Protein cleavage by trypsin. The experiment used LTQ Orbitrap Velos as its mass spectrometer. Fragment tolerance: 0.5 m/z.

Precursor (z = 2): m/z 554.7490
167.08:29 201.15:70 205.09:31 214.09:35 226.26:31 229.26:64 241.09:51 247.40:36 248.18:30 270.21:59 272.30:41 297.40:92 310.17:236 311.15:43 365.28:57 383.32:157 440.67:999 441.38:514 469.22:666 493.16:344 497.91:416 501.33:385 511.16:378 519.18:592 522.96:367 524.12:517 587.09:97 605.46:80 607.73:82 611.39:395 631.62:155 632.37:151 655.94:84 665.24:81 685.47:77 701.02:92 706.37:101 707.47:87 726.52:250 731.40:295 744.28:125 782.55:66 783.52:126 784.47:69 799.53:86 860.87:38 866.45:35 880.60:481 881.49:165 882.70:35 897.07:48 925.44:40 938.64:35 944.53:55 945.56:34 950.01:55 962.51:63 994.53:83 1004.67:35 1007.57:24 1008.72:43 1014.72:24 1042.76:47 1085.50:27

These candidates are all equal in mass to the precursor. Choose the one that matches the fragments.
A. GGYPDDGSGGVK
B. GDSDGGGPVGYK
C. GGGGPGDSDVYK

GGGGPGDSDVYK, choice C.

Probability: 99%
Labelled peaks: 201.15 [a4], 229.26 [b4], 310.17 [y2], 365.28 [b6-H2O], 383.32 [b6], 440.67 [y8^2], 469.22 [y9^2], 497.91 [y10^2], 524.12 [y4], 611.39 [y5], 726.52 [y6], 783.52 [y7], 784.47 [y7+i], 799.53 [b10], 880.60 [y8], 881.49 [y8+i], 944.53 [b11-H2O], 945.56 [b11-H2O+i], 962.51 [b11], 994.53 [y10]